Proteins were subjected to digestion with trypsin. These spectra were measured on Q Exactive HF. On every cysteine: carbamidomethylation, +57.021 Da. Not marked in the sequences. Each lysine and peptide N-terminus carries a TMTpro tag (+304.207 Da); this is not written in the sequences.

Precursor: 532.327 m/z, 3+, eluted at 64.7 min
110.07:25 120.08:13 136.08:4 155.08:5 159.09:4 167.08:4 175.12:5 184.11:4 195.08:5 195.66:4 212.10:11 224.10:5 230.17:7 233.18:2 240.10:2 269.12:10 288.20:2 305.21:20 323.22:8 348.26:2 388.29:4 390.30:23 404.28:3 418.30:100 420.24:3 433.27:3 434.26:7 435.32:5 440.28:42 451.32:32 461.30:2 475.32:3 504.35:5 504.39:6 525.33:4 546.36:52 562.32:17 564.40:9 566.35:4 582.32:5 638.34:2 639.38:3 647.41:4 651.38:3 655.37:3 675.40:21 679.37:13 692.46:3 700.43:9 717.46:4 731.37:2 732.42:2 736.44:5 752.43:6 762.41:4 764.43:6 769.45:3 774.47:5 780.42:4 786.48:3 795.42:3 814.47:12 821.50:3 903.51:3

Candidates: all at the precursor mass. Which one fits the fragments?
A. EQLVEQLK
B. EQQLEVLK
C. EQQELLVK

Final answer: A, EQLVEQLK. Count the b and y ions that match: 9 for A, 4 for B and 3 for C.

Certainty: almost certain, 98%
Annotated peaks: intact tag at 305.21, b1 at 434.26, y1 at 451.32, b2 at 562.32, y2 at 564.40, a3 at 647.41, b3 at 675.40, y3 at 692.46, b4 at 774.47, y4 at 821.50, b5 at 903.51